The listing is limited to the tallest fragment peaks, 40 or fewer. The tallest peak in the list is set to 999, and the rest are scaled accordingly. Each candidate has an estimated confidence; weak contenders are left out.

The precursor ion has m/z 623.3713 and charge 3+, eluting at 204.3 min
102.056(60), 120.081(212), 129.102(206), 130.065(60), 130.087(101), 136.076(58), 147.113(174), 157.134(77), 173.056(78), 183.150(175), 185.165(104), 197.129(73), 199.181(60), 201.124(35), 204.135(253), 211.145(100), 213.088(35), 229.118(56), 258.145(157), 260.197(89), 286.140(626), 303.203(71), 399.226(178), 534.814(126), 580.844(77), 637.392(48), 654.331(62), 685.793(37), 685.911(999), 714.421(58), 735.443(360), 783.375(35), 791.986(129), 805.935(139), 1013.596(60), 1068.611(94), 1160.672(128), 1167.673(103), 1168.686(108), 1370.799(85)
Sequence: DGLIVPIFQERLLAVGK
ID confidence: very strong
Alternatives: none in contention
Mods: none
Elemental formula: C87H146N22O23
Matched intensity: 76%
Bond coverage: 10 of 16
Protein: Tissue alpha-L-fucosidase (FUCA1, P04066)
Precursor neutral mass: 1867.092 Da
Residues the ladder does not order: D1-G2, Q9-A14
Annotation:
E immonium 102.056
F immonium 120.081
y1-H2O 129.102
y1-NH3 130.087
y1 147.113
b2 173.056
internal-PI-CO 183.150
internal-VP 197.129
y2 204.135
internal-PI 211.145
a3 258.145
b3 286.140
y3 303.203
b4 399.226
y10++ 580.844
y11++ 637.392
y12++ 685.911
y13++ 735.443
y14++ 791.986
y9 1013.596
y10 1160.672
y12 1370.799

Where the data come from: organism=Homo sapiens. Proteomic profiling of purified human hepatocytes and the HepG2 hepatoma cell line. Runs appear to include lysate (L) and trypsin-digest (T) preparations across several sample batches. Sample details: method: Q Exactive, LC-MS/MS. Proteins were cut into peptides with trypsin. How were the ions fragmented? By HCD.